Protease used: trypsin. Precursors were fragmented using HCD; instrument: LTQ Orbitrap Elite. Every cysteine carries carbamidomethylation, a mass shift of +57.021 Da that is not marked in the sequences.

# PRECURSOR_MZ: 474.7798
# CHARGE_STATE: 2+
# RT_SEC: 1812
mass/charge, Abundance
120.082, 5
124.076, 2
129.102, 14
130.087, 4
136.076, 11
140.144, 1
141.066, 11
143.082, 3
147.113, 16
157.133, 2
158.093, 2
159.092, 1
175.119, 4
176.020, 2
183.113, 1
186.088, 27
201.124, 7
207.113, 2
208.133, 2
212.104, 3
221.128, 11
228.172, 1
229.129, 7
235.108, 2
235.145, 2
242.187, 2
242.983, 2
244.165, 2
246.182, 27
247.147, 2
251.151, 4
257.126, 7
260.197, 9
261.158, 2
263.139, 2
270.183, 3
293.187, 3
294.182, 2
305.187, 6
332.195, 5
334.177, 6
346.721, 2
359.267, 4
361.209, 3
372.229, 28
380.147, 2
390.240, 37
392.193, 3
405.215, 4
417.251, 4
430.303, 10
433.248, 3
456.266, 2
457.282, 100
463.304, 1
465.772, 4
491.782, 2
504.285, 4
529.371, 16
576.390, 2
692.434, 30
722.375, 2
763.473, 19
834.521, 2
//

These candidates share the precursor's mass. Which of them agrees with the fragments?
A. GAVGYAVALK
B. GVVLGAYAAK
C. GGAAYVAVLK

The peptide is GGAAYVAVLK (C). Matched fragment ions of the b and y series: 4 for A, 1 for B and 10 for C.

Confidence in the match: 0.99
Annotated peaks: 129.102 y1-H2O, 130.087 y1-NH3, 136.076 Imm-Y, 147.113 y1, 158.093 a3, 186.088 b3, 229.129 a4, 242.187 y2-H2O, 257.126 b4, 260.197 y2, 270.183 VAV internal, 334.177 AYV internal, 346.721 y6^2, 359.267 y3, 405.215 AAYV internal, 430.303 y4, 433.248 YVAV internal, 465.772 precursor-H2O^2, 529.371 y5, 692.434 y6, 763.473 y7